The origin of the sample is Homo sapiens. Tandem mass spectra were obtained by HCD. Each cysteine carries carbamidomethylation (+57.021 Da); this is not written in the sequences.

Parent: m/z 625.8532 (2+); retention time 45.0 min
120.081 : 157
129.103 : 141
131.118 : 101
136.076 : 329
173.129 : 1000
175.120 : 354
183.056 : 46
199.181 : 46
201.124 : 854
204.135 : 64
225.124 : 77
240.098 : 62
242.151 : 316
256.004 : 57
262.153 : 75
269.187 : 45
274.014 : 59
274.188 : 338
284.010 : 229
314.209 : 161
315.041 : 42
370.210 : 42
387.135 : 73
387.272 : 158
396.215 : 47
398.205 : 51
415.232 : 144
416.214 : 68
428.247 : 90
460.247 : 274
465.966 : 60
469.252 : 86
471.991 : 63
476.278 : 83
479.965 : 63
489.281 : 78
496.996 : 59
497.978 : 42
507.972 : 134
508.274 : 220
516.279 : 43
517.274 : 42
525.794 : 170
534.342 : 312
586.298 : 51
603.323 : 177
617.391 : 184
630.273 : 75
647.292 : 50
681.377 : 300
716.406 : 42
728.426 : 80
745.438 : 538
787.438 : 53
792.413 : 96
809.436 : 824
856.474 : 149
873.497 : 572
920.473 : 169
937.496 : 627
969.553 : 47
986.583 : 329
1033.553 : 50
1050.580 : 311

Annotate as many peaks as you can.
175.12 y1, 274.19 y2, 387.27 y3, 534.34 y4, 681.38 y5, 809.44 y6, 937.50 y7, 469.25 y7²⁺, 1050.58 y8, 525.79 y8²⁺, 201.12 b2, 314.21 b3, 745.44 y6-CH4SO, 792.41 y6-NH3, 873.50 y7-CH4SO, 920.47 y7-NH3, 986.58 y8-CH4SO, 1033.55 y8-NH3, 173.13 a2, 242.15 int LQ, 370.21 int LQQ, 120.08 imm(F)

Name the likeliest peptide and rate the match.
SLLQQM(+15.99)FIVR
Confidence: confident, 99%

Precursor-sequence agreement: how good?
Calculated m/z: 625.8499; error: +5.2 ppm.

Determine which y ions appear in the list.
y1, y2, y3, y4, y5, y6, y7 and y8.

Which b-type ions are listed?
b2 and b3.

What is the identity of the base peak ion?
The annotation at m/z 173.129 is a2, which stands for the first 2 residues (SL), charge 1+, minus CO.